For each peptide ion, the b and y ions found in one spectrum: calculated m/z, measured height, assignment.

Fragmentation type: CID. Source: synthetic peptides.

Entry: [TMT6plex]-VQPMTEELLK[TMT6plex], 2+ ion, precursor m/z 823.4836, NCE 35
* 1189.67 , 100 y(8)
* 376.28 , 65 y(1)
* 457.30 , 63 b(2)
* 329.24 , 37 b(1)
* 1044.52 , 34 b(7)
* 602.44 , 24 y(3)
* 1317.73 , 22 y(9)
* 489.36 , 21 y(2)
* 731.49 , 21 y(4)
* 1157.61 , 20 b(8)
* 1270.69 , 19 b(9)
* 961.58 , 16 y(6)
* 915.48 , 15 b(6)
* 685.39 , 11 b(4)
* 786.44 , 8 b(5)
* 860.53 , 8 y(5)
* 1092.62 , 7 y(7)
* 554.35 , 2 b(3)
* 659.37 , 2 y(9)^2
* 595.34 , 1 y(8)^2

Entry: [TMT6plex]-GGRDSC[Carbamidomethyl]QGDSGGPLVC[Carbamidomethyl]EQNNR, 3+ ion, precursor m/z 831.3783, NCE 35
* 581.76 , 100 b(9)^2
* 1330.62 , 50 y(12)
* 787.36 , 27 b(14)^2
* 820.34 , 19 y(6)
* 1159.51 , 14 b(20)^2
* 682.30 , 13 b(12)^2
* 919.41 , 10 y(7)
* 981.44 , 10 b(17)^2
* 308.17 , 9 b(4)^2
* 730.82 , 9 b(13)^2
* 531.26 , 8 y(4)
* 1129.54 , 7 y(9)
* 495.73 , 5 b(7)^2
* 653.79 , 5 b(11)^2
* 660.31 , 5 y(5)
* 916.91 , 5 b(16)^2
* 1045.47 , 5 b(18)^2
* 1102.49 , 5 b(19)^2
* 1162.51 , 5 b(9)
* 1243.58 , 5 y(11)
* 615.34 , 4 b(4)
* 815.87 , 4 y(15)^2
* 1186.56 , 4 y(10)
* 1363.59 , 4 b(12)
* 1877.79 , 4 y(17)
* 565.27 , 3 y(9)^2
* 625.28 , 3 b(10)^2
* 836.90 , 3 b(15)^2
* 403.20 , 2 y(3)
* 524.25 , 2 b(8)^2
* 702.37 , 2 b(5)
* 990.46 , 2 b(7)
* 1032.49 , 2 y(8)
* 1502.67 , 2 y(14)
* 460.21 , 1 y(7)^2
* 751.84 , 1 y(14)^2
* 1047.48 , 1 b(8)
* 1103.47 , 1 y(20)^2
* 1306.56 , 1 b(11)

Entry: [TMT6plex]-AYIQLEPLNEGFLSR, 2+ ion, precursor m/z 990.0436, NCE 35
* 1032.55 , 100 y(9)
* 947.54 , 87 b(6)
* 705.41 , 42 b(4)
* 1161.59 , 37 y(10)
* 1274.67 , 32 y(11)
* 818.50 , 30 b(5)
* 464.27 , 28 b(2)
* 1402.73 , 28 y(12)
* 577.35 , 22 b(3)
* 579.32 , 22 y(5)
* 1515.82 , 21 y(13)
* 1678.88 , 18 y(14)
* 1400.76 , 14 b(10)
* 301.21 , 8 b(1)
* 708.37 , 5 y(6)
* 822.41 , 5 y(7)
* 1157.68 , 5 b(8)
* 1271.72 , 5 b(9)
* 935.49 , 4 y(8)
* 1804.97 , 4 b(14)
* 1604.85 , 3 b(12)
* 1717.94 , 3 b(13)
* 1044.59 , 2 b(7)
* 1457.78 , 2 b(11)

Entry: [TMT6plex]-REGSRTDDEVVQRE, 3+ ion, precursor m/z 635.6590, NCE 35
* 516.28 , 100 b(7)^2
* 573.79 , 83 b(8)^2
* 623.80 , 70 y(10)^2
* 759.40 , 65 y(6)
* 760.35 , 39 y(13)^2
* 874.43 , 39 y(7)
* 572.34 , 20 b(3)
* 737.38 , 13 b(11)^2
* 801.41 , 13 b(12)^2
* 695.83 , 11 y(12)^2
* 432.22 , 9 y(3)
* 495.23 , 9 y(8)^2
* 286.67 , 7 b(3)^2
* 386.27 , 7 b(1)
* 408.24 , 7 b(5)^2
* 458.76 , 7 b(6)^2
* 515.31 , 7 b(2)
* 531.29 , 7 y(4)
* 687.84 , 7 b(10)^2
* 330.19 , 4 b(4)^2
* 437.72 , 4 y(7)^2
* 545.75 , 4 y(9)^2
* 989.45 , 4 y(8)
* 1090.50 , 4 y(9)

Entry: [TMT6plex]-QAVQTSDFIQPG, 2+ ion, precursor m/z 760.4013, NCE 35
* 1347.71 , 100 b(10)
* 1219.65 , 29 b(9)
* 1106.57 , 25 b(8)
* 959.50 , 19 b(7)
* 656.39 , 13 b(4)
* 528.33 , 11 b(3)
* 301.15 , 7 y(3)
* 844.47 , 5 b(6)
* 414.23 , 2 y(4)
* 429.27 , 2 b(2)
* 561.30 , 2 y(5)
* 992.47 , 2 y(9)
* 358.23 , 1 b(1)
* 676.33 , 1 y(6)
* 864.41 , 1 y(8)

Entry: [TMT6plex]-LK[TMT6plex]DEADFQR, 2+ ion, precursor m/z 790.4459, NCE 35
* 1130.65 , 100 b(6)
* 450.25 , 71 y(3)
* 815.54 , 71 b(3)
* 765.35 , 55 y(6)
* 636.31 , 18 y(5)
* 1405.77 , 13 b(8)
* 565.27 , 12 y(4)
* 703.39 , 12 b(8)^2
* 944.58 , 11 b(4)
* 700.51 , 5 b(2)
* 880.38 , 5 y(7)
* 1237.64 , 5 y(8)
* 619.32 , 4 y(8)^2
* 343.25 , 3 b(1)
* 472.79 , 3 b(4)^2
* 1015.62 , 3 b(5)
* 1277.71 , 3 b(7)
* 639.36 , 2 b(7)^2

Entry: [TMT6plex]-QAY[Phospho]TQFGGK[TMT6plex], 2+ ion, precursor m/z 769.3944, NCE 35
* 376.28 , 100 y(1)
* 672.30 , 75 b(3)
* 358.23 , 53 b(1)
* 637.39 , 53 y(4)
* 429.27 , 50 b(2)
* 490.32 , 47 y(3)
* 1180.56 , 44 y(8)
* 901.40 , 33 b(5)
* 866.49 , 30 y(6)
* 1162.51 , 28 b(8)
* 1048.47 , 24 b(6)
* 433.30 , 23 y(2)
* 1105.49 , 22 b(7)
* 1109.52 , 21 y(7)
* 773.34 , 9 b(4)
* 590.78 , 7 y(8)^2
* 383.23 , 2 y(5)^2
* 433.75 , 2 y(6)^2

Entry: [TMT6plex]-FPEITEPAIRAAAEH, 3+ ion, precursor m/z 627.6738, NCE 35
* 863.47 , 100 b(14)^2
* 468.26 , 19 y(9)^2
* 935.51 , 16 y(9)
* 946.51 , 16 b(6)
* 603.33 , 11 b(3)
* 798.95 , 9 b(13)^2
* 716.42 , 8 b(4)
* 763.43 , 8 b(12)^2
* 377.24 , 6 b(1)
* 752.89 , 4 y(14)^2
* 817.47 , 4 b(5)
* 692.40 , 3 b(10)^2
* 583.30 , 2 y(11)^2
* 639.84 , 2 y(12)^2
* 654.33 , 2 y(6)
* 727.91 , 2 b(11)^2
* 767.42 , 2 y(7)
* 838.45 , 2 y(8)
* 356.16 , 1 y(3)
* 532.78 , 1 y(10)^2
* 1064.55 , 1 y(10)
* 1165.60 , 1 y(11)